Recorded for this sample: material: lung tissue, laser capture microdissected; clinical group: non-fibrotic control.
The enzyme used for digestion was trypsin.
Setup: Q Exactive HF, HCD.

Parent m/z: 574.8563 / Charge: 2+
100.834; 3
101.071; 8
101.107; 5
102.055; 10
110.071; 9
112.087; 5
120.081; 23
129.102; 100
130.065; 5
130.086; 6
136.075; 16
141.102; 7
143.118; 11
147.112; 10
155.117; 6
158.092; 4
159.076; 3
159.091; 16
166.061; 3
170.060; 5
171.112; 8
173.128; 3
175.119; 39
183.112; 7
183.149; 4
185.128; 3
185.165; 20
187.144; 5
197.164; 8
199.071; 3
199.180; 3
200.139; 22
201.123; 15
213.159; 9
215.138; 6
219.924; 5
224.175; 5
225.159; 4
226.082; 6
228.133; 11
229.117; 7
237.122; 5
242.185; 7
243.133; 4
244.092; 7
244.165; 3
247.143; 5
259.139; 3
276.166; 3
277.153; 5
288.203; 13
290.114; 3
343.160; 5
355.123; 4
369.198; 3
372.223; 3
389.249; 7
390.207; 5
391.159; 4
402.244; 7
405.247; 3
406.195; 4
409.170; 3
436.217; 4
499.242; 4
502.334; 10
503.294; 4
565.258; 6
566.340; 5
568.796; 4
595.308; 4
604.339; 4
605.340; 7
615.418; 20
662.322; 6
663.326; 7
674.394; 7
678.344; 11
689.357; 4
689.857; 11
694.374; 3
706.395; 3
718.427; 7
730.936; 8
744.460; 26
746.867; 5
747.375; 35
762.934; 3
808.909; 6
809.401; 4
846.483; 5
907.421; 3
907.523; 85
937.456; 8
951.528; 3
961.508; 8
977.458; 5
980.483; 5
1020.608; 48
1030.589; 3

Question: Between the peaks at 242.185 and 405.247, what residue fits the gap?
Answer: For a gap of 163.062, the match is tyrosine (Y), with residue mass 163.063.

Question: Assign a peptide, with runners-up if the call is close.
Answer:
  KLYELIITR (0.99)

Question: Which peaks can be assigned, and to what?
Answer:
907.523,y7
1020.608,y8
175.119,y1
744.460,y6
615.418,y5
136.075,Y immonium
102.055,E immonium
502.334,y4
389.249,y3
242.185,b2
112.087,R-NH3 immonium
224.175,b2-H2O
566.340,precursor-NH3^2+
101.107,a1
406.195,internal-LYE
225.159,b2-NH3
158.092,y1-NH3
372.223,y3-NH3
276.166,y2
259.139,y2-NH3
405.247,b3

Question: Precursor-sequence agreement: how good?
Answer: theoretical_mz=574.8555; error=+1.4 ppm.

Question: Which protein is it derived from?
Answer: Calpain-1 catalytic subunit (CAPN1, P07384), residues 654 to 662.

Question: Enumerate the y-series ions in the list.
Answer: y1, y2, y3, y4, y5, y6, y7 and y8.

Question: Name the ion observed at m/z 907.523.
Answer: Ion: y7. m/z: 907.523. Corresponds to the last 7 residues (YELIITR), charge 1+.